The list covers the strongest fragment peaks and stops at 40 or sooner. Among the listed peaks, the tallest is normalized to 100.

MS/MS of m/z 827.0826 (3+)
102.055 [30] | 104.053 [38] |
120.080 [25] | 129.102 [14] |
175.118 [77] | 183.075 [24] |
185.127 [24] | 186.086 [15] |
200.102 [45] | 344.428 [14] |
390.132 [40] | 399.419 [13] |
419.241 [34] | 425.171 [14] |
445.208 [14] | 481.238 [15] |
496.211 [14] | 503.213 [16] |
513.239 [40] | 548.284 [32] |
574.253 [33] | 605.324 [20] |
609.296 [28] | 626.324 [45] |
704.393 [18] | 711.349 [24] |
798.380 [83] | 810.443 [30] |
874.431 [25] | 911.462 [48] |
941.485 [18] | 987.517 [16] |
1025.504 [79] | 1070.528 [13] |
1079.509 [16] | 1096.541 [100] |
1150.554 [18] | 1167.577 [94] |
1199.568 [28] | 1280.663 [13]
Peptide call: AQQNAIALMEEIAANLSYEMIR
Chance of being right: 0.75
Other candidates: none in contention
Precursor neutral mass: 2478.226 Da
Peak assignments: 102.055 -> immonium E, 104.053 -> immonium M, 175.118 -> y1, 183.075 -> b2-NH3, 185.127 -> int. AI, 186.086 -> int. NA, 200.102 -> b2, 390.132 -> int. MEE, 419.241 -> y3, 445.208 -> int. ALME, 496.211 -> b5-NH3, 503.213 -> int. LMEE, 513.239 -> b5, 548.284 -> y4, 609.296 -> b6-NH3, 626.324 -> b6, 711.349 -> y5, 798.380 -> y6, 810.443 -> b8, 911.462 -> y7, 941.485 -> b9, 1025.504 -> y8, 1070.528 -> b10, 1079.509 -> y9-NH3, 1096.541 -> y9, 1150.554 -> y10-NH3, 1167.577 -> y10, 1199.568 -> b11, 1280.663 -> y11

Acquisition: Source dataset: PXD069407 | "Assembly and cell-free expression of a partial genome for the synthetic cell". Conditions of this sample: material: cell-free expression reaction (PURE system); time: 16 h at 37 °C; extract: tryptic digest. Digestion protease: trypsin. Instrument for these spectra: Q Exactive.